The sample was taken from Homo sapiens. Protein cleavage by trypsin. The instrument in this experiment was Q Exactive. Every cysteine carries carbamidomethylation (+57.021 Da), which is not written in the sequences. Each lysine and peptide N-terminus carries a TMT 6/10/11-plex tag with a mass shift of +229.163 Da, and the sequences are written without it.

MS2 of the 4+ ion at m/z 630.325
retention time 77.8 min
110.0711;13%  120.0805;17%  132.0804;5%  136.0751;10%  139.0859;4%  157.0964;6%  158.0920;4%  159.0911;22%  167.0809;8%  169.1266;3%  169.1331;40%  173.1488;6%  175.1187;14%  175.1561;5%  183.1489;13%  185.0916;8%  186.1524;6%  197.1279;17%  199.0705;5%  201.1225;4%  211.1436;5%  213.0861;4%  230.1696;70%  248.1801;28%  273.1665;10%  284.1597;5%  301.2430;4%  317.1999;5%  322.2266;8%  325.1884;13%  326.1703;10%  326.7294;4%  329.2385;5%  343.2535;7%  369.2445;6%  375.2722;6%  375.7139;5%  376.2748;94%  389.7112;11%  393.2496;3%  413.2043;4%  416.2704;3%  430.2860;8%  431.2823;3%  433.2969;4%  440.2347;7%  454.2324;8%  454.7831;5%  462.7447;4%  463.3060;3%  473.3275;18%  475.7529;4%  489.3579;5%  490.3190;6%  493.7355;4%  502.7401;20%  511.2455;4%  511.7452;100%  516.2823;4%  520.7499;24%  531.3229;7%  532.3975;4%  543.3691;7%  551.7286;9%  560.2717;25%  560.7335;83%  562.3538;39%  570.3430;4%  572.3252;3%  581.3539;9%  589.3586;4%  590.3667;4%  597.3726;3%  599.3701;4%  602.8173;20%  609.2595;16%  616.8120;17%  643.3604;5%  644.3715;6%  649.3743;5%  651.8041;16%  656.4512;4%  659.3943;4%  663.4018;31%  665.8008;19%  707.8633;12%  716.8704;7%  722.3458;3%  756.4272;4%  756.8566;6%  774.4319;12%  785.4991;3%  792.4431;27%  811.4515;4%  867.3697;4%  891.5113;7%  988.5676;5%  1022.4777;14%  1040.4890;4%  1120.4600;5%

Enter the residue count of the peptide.
Peptide length = 17 residues.

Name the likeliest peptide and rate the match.
1. HRGS[+79.9663]EEDPLLSPVETWK | 0.99

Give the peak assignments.
376.2748 y1, 562.3538 y2, 663.4018 y3, 792.4431 y4, 891.5113 y5, 988.5676 y6, 1120.4600 b7, 560.7335 b7^2, 609.2595 b8^2, 665.8008 b9^2, 722.3458 b10^2, 273.1665 y2-17^2, 774.4319 y4-18, 649.3743 b4-98, 325.1884 b4-98^2, 389.7112 b5-98^2, 454.2324 b6-98^2, 1022.4777 b7-98, 511.7452 b7-98^2, 551.7286 b7-18^2, 560.2717 b8-98^2, 616.8120 b9-98^2, 716.8704 b11-98^2, 756.8566 b11-18^2, 157.0964 int. SP-28, 167.0809 int. SP-18, 169.1331 int. PV-28, 183.1489 int. PL-28, 185.0916 int. SP, 197.1279 int. PV, 201.1225 int. LS, 211.1436 int. PL, 213.0861 int. DP, 284.1597 int. SPV, 326.1703 int. DPL, 413.2043 int. SPVE, 110.0711 immonium H, 159.0911 immonium W, 230.1696 intact tag

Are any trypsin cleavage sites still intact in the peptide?
1, after R2.

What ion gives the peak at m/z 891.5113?
Peak at m/z 891.5113, assigned y5: the last 5 residues (VETWK), charge 1+.

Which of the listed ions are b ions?
b7, b8, b9 and b10.